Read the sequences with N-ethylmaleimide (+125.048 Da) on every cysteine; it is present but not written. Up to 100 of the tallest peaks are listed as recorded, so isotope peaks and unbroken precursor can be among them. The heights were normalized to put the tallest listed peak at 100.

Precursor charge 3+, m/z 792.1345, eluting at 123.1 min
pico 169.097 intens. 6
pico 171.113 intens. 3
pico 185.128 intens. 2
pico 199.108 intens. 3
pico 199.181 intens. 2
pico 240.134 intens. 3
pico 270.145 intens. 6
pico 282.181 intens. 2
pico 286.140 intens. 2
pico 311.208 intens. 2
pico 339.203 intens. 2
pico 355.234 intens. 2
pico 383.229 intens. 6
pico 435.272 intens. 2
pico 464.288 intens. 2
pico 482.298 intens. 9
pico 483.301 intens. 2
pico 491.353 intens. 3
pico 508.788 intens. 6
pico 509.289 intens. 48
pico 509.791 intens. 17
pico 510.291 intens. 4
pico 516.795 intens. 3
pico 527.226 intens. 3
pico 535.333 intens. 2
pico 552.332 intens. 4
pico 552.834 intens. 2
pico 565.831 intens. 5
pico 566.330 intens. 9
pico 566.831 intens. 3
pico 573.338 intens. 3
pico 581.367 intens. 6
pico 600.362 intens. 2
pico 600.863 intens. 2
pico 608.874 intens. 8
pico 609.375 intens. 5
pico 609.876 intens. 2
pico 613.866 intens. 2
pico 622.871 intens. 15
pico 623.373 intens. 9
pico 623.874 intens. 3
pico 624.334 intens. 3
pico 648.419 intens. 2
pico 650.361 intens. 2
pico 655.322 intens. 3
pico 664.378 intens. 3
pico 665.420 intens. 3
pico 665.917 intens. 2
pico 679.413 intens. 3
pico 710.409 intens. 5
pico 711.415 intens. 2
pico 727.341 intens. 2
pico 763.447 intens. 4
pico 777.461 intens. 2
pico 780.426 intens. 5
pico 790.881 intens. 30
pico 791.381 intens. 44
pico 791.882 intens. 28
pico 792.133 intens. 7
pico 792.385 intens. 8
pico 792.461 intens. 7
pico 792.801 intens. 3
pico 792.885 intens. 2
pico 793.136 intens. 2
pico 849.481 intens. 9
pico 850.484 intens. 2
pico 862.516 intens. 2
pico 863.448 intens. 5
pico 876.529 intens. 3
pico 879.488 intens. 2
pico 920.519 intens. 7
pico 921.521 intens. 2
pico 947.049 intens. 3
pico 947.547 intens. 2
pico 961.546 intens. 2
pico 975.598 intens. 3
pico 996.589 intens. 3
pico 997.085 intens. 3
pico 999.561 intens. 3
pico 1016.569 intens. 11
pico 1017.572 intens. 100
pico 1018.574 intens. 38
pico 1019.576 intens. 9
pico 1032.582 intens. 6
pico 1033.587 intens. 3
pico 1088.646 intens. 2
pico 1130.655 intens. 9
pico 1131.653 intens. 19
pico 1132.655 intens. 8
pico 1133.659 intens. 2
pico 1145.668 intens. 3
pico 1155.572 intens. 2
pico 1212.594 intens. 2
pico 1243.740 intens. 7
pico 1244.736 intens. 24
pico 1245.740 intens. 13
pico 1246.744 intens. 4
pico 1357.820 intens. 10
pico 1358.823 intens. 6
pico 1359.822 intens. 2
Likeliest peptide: TPALVVEK[+8.0142]DAVLIPAGWDSLK[+8.0142]K[+8.0142]
Confidence in the match: 0.99
Precursor mass error: +3.5 ppm; Intensity explained: 69%; Backbone bonds with an ion: 14 of 21; Protein: Dynein light intermediate chain (Dlic, Q9VZ20); Position in protein: 293-314; Protein's organism: Drosophila melanogaster
What each peak is:
m/z 169.10: int(PA)
m/z 171.11: a2
m/z 185.13: int(AL)
m/z 199.11: b2
m/z 270.15: b3
m/z 282.18: int(PAL)
m/z 286.14: int(DAV)
m/z 339.20: int(IPAG)
m/z 355.23: a4
m/z 383.23: b4
m/z 464.29: b5-H2O
m/z 482.30: b5
m/z 483.30: b5+i
m/z 491.35: y4
m/z 509.29: y9^2
m/z 509.79: y9^2+i
m/z 510.29: y9^2+2i
m/z 516.80: b10^2
m/z 527.23: int(PAGWD)
m/z 565.83: y10^2
m/z 566.33: b11^2
m/z 566.83: b11^2+i
m/z 581.37: b6
m/z 613.87: b12-H2O^2
m/z 622.87: b12^2
m/z 623.37: b12^2+i
m/z 623.87: b12^2+2i
m/z 679.41: b13^2
m/z 710.41: b7
m/z 711.42: b7+i
m/z 792.13: precursor^3
m/z 792.46: precursor^3+i
m/z 792.80: precursor^3+2i
m/z 793.14: precursor^3+3i
m/z 849.48: y7
m/z 850.48: y7+i
m/z 920.52: y8
m/z 921.52: y8+i
m/z 947.05: y17^2
m/z 947.55: y17^2+i
m/z 961.55: b9
m/z 996.59: y18^2
m/z 997.09: y18^2+i
m/z 999.56: y9-H2O
m/z 1017.57: y9
m/z 1018.57: y9+i
m/z 1019.58: y9+2i
m/z 1032.58: b10
m/z 1033.59: b10+i
m/z 1088.65: y20^2
m/z 1130.66: y10
m/z 1131.65: b11
m/z 1132.66: b11+i
m/z 1133.66: b11+2i
m/z 1243.74: y11
m/z 1244.74: b12
m/z 1245.74: b12+i
m/z 1246.74: b12+2i
m/z 1357.82: b13
m/z 1358.82: b13+i
m/z 1359.82: b13+2i

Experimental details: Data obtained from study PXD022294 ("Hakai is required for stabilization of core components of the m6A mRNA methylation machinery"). The sample originates from Drosophila melanogaster. Sample conditions: strain: S2R+; material: cells; silac mix: Hakai knockdown (heavy) vs lacZ control knockdown (light), forward. The digestion used trypsin. Spectra were recorded on Q Exactive Plus using HCD fragmentation.